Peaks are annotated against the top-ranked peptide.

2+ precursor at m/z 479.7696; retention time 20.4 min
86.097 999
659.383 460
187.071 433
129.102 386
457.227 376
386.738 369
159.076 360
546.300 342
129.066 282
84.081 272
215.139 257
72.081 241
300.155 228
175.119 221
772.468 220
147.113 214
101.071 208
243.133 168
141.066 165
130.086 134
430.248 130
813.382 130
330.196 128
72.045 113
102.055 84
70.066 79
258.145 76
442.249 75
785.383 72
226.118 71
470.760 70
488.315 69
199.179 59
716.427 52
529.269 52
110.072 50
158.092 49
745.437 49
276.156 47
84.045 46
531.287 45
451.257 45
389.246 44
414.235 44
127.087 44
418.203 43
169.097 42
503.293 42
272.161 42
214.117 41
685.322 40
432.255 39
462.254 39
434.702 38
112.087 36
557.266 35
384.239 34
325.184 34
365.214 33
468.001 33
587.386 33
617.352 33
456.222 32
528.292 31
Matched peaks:
immonium E-18	84.045
immonium K-17	84.081
immonium L/I	86.097
immonium E	102.055
immonium R-17	112.087
y1-18	129.102
y1-17	130.086
y1	147.113
a2	159.076
b2	187.071
internal-EI-28	215.139
internal-EI	243.133
y2-18	258.145
a3	272.161
y2	276.156
b3	300.155
y5^2	330.196
y6^2	386.738
y3	432.255
y7-18^2	442.249
y7^2	451.257
parent-18^2	470.760
y4-18	528.292
y4-17	529.269
y4	546.300
y5	659.383
y6	772.468
Proposed peptide: GEILNREK (high)
Elemental formula: C40H71N13O14; Theoretical neutral mass: 957.5243 Da; Cleavages seen: 7 of 7

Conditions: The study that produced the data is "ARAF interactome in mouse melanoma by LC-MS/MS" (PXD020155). This sample is of Mus musculus origin. Proteolysis was carried out with trypsin. Instrument: Q Exactive HF-X (fragmentation by HCD).